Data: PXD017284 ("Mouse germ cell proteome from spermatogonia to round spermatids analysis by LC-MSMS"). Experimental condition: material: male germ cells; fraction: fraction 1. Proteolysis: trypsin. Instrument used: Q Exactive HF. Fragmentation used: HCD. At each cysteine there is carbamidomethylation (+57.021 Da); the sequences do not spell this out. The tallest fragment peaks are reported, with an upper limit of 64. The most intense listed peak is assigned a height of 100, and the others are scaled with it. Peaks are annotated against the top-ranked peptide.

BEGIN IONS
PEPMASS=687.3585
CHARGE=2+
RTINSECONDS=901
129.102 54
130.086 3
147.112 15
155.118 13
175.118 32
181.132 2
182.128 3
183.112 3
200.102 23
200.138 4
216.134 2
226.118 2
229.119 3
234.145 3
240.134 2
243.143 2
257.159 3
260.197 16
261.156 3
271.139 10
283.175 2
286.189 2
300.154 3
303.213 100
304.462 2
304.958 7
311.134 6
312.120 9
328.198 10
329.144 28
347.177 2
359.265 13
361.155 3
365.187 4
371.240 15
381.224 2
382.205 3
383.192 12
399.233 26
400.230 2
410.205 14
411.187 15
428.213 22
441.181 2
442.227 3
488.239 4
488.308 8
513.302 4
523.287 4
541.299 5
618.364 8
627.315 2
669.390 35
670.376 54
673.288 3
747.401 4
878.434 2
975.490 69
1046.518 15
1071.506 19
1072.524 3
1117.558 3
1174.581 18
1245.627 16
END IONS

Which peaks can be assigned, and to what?
y1+ +R at 175.118; y2+ +K at 303.213; y5+ +TVD at 618.364; y6+ +E at 747.401; y7+ +M at 878.434; y8+ +P at 975.490; y8++ at 488.239; y9+ +A at 1046.518; y10+ +A at 1117.558; y11+ +G at 1174.581; y12+ +A at 1245.627; b2+ +KA at 200.138; b3+ +G at 257.159; b4+ +A at 328.198; b5+ +A at 399.233; b7+ +PM at 627.315; b11+ at 1071.506; y2-NH3+ at 286.189; y3-H2O+ at 400.230; b2-H2O+ at 182.128; b2-NH3+ at 183.112; b3-NH3+ at 240.134; b5-H2O+ at 381.224; b5-NH3+ at 382.205; a5+ at 371.240; internal-AGA at 200.102; internal-AGAA at 271.139

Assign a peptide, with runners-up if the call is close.
KAGAAPMETVDKR (99%)

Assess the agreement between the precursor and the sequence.
Referenced to the computed m/z of 687.3639, the error is -7.9 ppm.

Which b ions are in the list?
b2, b3, b4, b5, b7 and b11.